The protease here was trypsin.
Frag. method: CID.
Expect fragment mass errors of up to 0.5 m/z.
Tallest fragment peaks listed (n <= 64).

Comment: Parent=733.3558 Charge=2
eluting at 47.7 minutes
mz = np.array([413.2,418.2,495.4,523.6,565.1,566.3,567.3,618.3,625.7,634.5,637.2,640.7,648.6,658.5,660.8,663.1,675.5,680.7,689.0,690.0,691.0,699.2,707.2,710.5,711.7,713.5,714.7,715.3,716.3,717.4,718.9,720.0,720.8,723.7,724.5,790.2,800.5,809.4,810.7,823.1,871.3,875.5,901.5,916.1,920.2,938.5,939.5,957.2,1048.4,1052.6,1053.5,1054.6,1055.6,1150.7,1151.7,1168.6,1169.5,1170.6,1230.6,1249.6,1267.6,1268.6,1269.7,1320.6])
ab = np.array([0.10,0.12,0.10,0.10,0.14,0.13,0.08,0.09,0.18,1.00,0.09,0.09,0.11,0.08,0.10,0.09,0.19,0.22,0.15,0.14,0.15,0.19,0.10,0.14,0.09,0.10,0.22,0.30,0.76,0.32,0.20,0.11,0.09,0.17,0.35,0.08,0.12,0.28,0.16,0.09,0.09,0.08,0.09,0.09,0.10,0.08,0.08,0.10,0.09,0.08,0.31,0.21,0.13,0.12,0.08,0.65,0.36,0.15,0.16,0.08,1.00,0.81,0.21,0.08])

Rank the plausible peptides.
1) VVVDDEEDFTVAK [99%]

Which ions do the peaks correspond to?
413.2: b4 | 418.2: y4 | 634.5: y11++ | 724.5: prec-H2O++ | 809.4: y7 | 901.5: b8 | 938.5: y8 | 1053.5: y9 | 1054.6: y9 M+1 | 1168.6: y10 | 1169.5: y10 M+1 | 1230.6: b11-H2O | 1249.6: y11-H2O | 1267.6: y11 | 1268.6: y11 M+1

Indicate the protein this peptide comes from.
TIGR03943 family protein (SAMN02745229_00431, A0A1M5SXE6, Butyrivibrio fibrisolvens), residues 68 to 80.

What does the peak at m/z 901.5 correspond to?
m/z 901.5 is labelled b8, which refers to the first 8 residues (VVVDDEED), charge 1+.